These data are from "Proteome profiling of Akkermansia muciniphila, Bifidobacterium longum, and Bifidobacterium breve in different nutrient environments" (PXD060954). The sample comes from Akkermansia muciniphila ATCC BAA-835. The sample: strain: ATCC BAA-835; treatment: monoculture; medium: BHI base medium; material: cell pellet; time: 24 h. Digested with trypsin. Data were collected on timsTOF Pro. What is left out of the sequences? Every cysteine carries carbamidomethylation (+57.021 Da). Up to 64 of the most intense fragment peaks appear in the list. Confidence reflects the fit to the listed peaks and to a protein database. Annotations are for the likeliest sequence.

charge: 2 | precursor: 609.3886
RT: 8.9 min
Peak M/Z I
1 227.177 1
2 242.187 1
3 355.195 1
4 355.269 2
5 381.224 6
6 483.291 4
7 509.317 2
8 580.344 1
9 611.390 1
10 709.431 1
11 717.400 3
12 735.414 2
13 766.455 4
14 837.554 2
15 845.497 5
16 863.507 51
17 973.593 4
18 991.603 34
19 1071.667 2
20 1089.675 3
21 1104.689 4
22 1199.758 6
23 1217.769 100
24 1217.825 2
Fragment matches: 1217.769: prec, 863.507: y8, 991.603: y9, 381.224: y3, 845.497: y8-H2O, 1104.689: y10, 973.593: y9-H2O, 483.291: internal PGTVK, 766.455: y7, 1071.667: b10, 509.317: y4, 837.554: b8, 355.269: b3, 242.187: internal IK, 709.431: y6, 580.344: internal PGTVKP, 227.177: b2, 355.195: internal PGTV
Candidates:
  IIKPGTVKPHK, firm, 99%
Chemical formula: C57H100N16O13 | Calculated mass: 1216.7656 Da | Error: -2.4 ppm | Matched intensity: 93% | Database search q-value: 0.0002 | Termini: one end was not made by the enzyme